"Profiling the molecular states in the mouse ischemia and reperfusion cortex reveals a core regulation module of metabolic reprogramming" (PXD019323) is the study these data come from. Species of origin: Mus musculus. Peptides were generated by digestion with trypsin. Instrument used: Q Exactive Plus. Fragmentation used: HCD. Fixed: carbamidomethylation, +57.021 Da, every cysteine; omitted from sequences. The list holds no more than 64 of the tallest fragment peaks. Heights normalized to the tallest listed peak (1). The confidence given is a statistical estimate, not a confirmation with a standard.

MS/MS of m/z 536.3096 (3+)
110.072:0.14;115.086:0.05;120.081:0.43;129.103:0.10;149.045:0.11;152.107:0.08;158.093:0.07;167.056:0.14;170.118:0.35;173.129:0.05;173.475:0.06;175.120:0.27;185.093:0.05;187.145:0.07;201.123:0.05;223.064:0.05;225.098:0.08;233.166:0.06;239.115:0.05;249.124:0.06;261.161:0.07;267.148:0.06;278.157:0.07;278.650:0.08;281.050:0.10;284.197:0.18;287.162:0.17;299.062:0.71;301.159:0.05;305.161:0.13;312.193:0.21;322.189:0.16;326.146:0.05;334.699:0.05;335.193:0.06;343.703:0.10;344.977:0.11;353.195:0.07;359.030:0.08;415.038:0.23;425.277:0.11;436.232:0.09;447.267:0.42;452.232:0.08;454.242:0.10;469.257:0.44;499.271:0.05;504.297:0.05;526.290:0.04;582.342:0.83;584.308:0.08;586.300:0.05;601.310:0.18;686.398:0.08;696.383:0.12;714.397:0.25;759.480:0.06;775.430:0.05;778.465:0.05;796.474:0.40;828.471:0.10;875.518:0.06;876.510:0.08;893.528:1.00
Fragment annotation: y1 +R = 175.120, y2 +F = 322.189, y3 +F = 469.257, y4 +L = 582.342, y5 +K[+86.0368] = 796.474, y6 +P = 893.528, y6++ = 447.267, b3 +KSH = 353.195, b4 +T = 454.242, b5 +F = 601.310, b5++ = 301.159, b6 +L = 714.397, y1-NH3 = 158.093, y2-NH3 = 305.161, y3-NH3 = 452.232, b4-H2O = 436.232, a6 = 686.398, internal SH = 225.098, internal FL-CO = 233.166, internal HT = 239.115, internal TF = 249.124, internal FL = 261.161, internal PK[+86.0368]-CO = 284.197, internal PK[+86.0368] = 312.193, internal SHT = 326.146, internal LPK[+86.0368] = 425.277, internal HTFL = 499.271, Imm-H = 110.072, Imm-F = 120.081
Candidate: KSHTFLPK[+86.0368]LFFR
Probability: 0.90
Mods: hydroxyisobutyrylation on K8
Elemental formula: C79H119N19O17
Calculated mass: 1605.9031 Da
Error: +2.4 ppm
Bonds covered: 9 of 11
Source protein: 2',3'-cyclic-nucleotide 3'-phosphodiesterase (Cnp, P16330)
Residues: 8-19
Residues the ladder does not order: K1-H3